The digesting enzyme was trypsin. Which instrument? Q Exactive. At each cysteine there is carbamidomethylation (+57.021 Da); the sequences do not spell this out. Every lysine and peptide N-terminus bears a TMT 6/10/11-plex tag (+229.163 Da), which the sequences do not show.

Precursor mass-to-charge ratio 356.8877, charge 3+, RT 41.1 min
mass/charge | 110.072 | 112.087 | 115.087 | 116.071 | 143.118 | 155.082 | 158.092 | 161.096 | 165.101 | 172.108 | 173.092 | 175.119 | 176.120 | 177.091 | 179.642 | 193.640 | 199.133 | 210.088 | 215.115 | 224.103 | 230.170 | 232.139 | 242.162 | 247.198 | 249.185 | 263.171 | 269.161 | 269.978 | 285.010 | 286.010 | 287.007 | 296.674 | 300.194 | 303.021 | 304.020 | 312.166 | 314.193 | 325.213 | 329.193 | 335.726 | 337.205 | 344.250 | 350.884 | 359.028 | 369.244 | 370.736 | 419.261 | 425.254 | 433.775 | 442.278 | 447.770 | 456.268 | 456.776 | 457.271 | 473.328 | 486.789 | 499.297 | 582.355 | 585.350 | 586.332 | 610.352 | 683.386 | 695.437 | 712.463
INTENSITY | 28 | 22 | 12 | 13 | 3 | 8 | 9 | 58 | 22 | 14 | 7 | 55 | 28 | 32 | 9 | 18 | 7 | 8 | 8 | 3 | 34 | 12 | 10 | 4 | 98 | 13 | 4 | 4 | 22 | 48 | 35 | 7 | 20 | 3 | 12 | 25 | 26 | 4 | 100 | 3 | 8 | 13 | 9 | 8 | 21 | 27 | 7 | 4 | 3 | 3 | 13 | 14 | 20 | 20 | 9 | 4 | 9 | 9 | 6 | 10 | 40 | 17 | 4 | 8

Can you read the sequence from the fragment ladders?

The precursor at m/z 356.8877 with charge 3+ has a neutral mass of 1067.641 Da.

The y series is read from the C-terminus and starts from water plus a proton (19.018):
y1 175.119: +156.101 = R
y2 232.139: +57.020 = G
y3 329.193: +97.054 = P
y4 442.278: +113.085 = L/I
y(n) 683.386: +241.108 = an unassigned stretch
Delta mass, final y ion to intact peptide (MH+): 385.26 = R with the terminal +229.16

Putting the steps together: R[241.108 Da]LPGR. This is not a full sequence. Leu and Ile weigh the same, so both are written L.

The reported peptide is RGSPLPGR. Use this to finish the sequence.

Gap 241.108 -> GSP (241.106)
Its calculated mass is 1067.640 Da, and the precursor gives 1067.641.

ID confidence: very likely
Ions assigned: y3 at 329.193; y1 at 175.119; b4-NH3 at 610.352; cleaved tag at 230.170; b5 2+ at 370.736; b4 2+ at 314.193; y3-NH3 at 312.166; imm R-NH3 at 112.087; y3 2+ at 165.101; b1 2+ at 193.640; y7 at 683.386; b7 2+ at 447.770; y2 at 232.139; prec-H2O 3+ at 350.884; y1-NH3 at 158.092; y2-NH3 at 215.115; b6 2+ at 419.261; y4-NH3 at 425.254; y4 at 442.278